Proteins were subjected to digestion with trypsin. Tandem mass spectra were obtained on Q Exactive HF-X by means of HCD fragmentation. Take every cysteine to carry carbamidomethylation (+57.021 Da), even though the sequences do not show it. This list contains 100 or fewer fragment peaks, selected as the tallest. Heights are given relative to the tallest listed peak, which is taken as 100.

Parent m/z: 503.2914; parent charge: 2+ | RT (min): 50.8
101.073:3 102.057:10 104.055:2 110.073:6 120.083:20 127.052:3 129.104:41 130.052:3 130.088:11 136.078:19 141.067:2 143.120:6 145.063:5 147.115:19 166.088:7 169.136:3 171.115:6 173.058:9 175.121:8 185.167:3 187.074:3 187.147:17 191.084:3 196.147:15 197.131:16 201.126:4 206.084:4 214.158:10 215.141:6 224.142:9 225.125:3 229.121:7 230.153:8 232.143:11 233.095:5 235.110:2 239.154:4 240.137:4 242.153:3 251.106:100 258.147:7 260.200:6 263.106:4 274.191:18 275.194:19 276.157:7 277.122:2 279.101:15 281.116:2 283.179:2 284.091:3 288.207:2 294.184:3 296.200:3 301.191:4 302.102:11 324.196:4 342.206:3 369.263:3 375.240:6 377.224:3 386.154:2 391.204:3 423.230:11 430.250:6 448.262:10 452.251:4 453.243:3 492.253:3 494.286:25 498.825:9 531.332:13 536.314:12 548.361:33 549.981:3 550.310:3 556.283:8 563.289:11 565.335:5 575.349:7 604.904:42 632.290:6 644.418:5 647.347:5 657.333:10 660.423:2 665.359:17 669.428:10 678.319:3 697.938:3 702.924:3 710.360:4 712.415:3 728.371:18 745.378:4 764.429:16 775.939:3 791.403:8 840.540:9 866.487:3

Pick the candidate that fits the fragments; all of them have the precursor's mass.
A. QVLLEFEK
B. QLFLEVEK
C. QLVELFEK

(C)

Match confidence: 0.99
Marked peaks:
* 129.10 = y1-H2O
* 494.29 = p-H2O^2
* 120.08 = imm. F
* 147.12 = y1
* 665.36 = y5
* 764.43 = y6
* 536.31 = y4
* 130.09 = y1-NH3
* 423.23 = y3
* 102.06 = imm. E
* 214.16 = a2
* 224.14 = b2-H2O
* 258.15 = y2-H2O
* 276.16 = y2
* 647.35 = y5-H2O
* 324.20 = b3-NH3
* 712.42 = b6-H2O
* 101.07 = a1
* 242.15 = b2
* 342.21 = internal LVE
* 225.13 = b2-NH3
* 453.24 = b4-NH3